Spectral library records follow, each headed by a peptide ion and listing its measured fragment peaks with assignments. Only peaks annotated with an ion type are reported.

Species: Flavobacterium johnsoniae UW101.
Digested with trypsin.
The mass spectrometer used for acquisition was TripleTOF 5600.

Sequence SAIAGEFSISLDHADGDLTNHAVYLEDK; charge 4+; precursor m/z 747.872
110.074 : 25 imm(H)
120.083 : 27 imm(F)
131.085 : 21 a2
159.080 : 31 b2
187.075 : 18 internal GE
258.115 : 22 internal AGE
262.146 : 37 y2
263.144 : 16 internal VY
272.164 : 72 b3
334.143 : 28 internal GEF
343.203 : 32 b4
373.177 : 26 y3-H2O
391.184 : 17 y3
453.215 : 16 internal SLDH
504.267 : 28 y4
667.332 : 50 y5
708.345 : 21 y26(4+)
708.599 : 27 y26(4+) iso1
766.401 : 48 y6
820.735 : 26 y22(3+)
837.441 : 36 y7
882.755 : 81 y24(3+)
899.427 : 33 y16(2+)
906.436 : 100 y25(3+)
944.127 : 16 y26(3+)
956.949 : 13 y17(2+)
974.497 : 31 y8
1088.544 : 25 y9
1157.064 : 21 y21(2+)
1230.616 : 16 y22(2+)
1302.686 : 39 y11
1474.748 : 18 y13
1660.772 : 19 y15
2112.996 : 85 y19
2226.083 : 25 y20
2313.111 : 26 y21
2589.215 : 26 y23
Probability correct: 99%

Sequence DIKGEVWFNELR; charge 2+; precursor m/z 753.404
159.096 : 3 imm(W)
175.124 : 5 y1
201.128 : 8 a2
242.191 : 3 internal IK
286.143 : 5 internal GEV
288.208 : 14 y2
334.159 : 3 internal WF
339.208 : 3 b3-H2O
386.247 : 4 a4
396.225 : 4 b4-H2O
414.242 : 9 b4
514.261 : 3 y4-NH3
515.287 : 3 a5
531.294 : 7 y4
543.282 : 9 b5
642.353 : 7 b6
661.338 : 3 y5-NH3
678.362 : 14 y5
695.882 : 8 y11(2+)
847.416 : 3 y6-NH3
864.436 : 44 y6
946.507 : 4 y7-NH3
963.508 : 35 y7
1092.554 : 15 y8
1132.559 : 3 y9-NH3
1149.573 : 100 y9
1218.594 : 4 b10
1277.668 : 19 y10
Probability correct: 99%

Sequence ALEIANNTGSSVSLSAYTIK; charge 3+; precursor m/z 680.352
157.136 : 13 a2
185.132 : 13 b2
260.200 : 3 y2
296.164 : 3 b3-H2O
314.177 : 22 b3
361.251 : 10 y3
427.261 : 10 b4
498.298 : 7 b5
524.310 : 19 y4
595.349 : 21 y5
612.339 : 4 b6
664.357 : 4 y6-H2O
682.380 : 56 y6
709.353 : 6 b7-NH3
726.384 : 5 b7
771.378 : 4 y15(2+)
795.466 : 22 y7
810.400 : 4 b8-NH3
827.432 : 8 b8
864.483 : 6 y8-H2O
882.497 : 100 y8
927.965 : 5 y18(2+)
953.475 : 6 b10-H2O
981.563 : 12 y9
1040.500 : 17 b11-H2O
1058.526 : 5 b11
1068.594 : 8 y10
1139.582 : 4 b12-H2O
1155.628 : 6 y11
1212.654 : 12 y12
1226.606 : 4 b13-H2O
1244.605 : 3 b13
1313.697 : 4 y13
1426.724 : 3 b15-H2O
1444.732 : 3 b15
1725.946 : 3 y17
Probability correct: 99%